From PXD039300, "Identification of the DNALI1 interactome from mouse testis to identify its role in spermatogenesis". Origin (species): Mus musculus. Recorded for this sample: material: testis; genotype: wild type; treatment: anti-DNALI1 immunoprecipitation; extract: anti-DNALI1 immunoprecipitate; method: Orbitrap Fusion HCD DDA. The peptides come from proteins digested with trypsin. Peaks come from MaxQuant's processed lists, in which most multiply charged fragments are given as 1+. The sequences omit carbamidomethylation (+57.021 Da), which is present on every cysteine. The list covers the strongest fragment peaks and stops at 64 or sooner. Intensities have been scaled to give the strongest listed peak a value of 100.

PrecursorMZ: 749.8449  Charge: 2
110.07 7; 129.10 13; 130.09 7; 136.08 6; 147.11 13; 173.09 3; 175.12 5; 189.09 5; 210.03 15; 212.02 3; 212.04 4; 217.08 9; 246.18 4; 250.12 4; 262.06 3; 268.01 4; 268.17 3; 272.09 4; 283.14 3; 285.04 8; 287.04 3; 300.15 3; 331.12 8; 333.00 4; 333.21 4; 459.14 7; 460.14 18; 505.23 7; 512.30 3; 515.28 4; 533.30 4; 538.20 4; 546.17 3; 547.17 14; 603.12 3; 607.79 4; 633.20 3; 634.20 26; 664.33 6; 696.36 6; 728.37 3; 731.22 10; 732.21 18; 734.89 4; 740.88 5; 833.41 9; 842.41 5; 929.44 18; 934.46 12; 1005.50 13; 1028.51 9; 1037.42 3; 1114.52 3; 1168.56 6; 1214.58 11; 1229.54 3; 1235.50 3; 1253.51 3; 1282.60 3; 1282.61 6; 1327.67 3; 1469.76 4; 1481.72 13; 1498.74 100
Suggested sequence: [+27.9949]-STNYATHYAESVK 0.40 / S[+27.9949]TNYATHYAESVK 0.35 / ST[+27.9949]NYATHYAESVK 0.15
These differ only in where the modification sits.
Protein match: IgA heavy chain VDJ region (X5J5H7)
Observed mass: 1497.675 Da
Identified fragments (top candidate):
110.07  imm. H
129.10  y1-H2O
130.09  y1-NH3
136.08  imm. Y
147.11  y1
189.09  a2
217.08  b2
246.18  y2
331.12  b3
333.21  y3
515.28  y5-H2O
533.30  y5
696.36  y6
833.41  y7
934.46  y8
1005.50  y9
1037.42  b9
1168.56  y10
1235.50  b11-H2O
1253.51  b11
1282.61  y11